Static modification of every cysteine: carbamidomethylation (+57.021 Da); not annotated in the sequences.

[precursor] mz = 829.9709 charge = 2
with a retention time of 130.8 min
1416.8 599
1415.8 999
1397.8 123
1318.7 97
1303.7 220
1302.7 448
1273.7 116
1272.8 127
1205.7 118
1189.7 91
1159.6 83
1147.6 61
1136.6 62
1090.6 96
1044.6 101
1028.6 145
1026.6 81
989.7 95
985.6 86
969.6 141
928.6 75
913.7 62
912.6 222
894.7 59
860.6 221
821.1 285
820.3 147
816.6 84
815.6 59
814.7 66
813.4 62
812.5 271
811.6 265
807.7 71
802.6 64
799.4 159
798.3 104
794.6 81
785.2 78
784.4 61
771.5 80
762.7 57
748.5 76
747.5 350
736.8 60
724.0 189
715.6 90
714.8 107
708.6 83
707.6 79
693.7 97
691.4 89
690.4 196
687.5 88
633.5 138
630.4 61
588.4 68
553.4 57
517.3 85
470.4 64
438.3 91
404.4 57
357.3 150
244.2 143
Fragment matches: 244.2 = y2 | 357.3 = y3 | 470.4 = y4 | 633.5 = y5 | 690.4 = y6 | 691.4 = y6 isotope | 724.0 = y13^2+ | 747.5 = y7 | 748.5 = y7 isotope | 771.5 = a7 or y14-18^2+ | 799.4 = b7 | 821.1 = p-18^2+ | 860.6 = y8 | 912.6 = b8 | 913.7 = b8 isotope | 969.6 = b9 | 989.7 = y9 | 1026.6 = b10 | 1090.6 = y10 | 1189.7 = b11 | 1205.7 = y11 | 1302.7 = b12 | 1303.7 = b12 isotope | 1318.7 = y12 | 1397.8 = b13-18 | 1415.8 = b13 | 1416.8 = b13 isotope
Best candidate: VLQLDTEIGGYLIPK
How sure: near certain, 99%
Runners-up: none in contention
Mods: none | Precursor error: -1.1 ppm | Explained intensity: 62% | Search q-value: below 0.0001 | Observed mass: 1657.927 Da | Order taken from the database: V1-L2, P14-K15

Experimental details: The sample material stems from Magallana gigas. Conditions of this sample: material: gill mitochondria; extract: phosphoprotein-enriched mitochondrial proteins. Digestion enzyme: trypsin. The peptide ions were fragmented by CID. Fragment masses are of low resolution, good to about 0.5 m/z.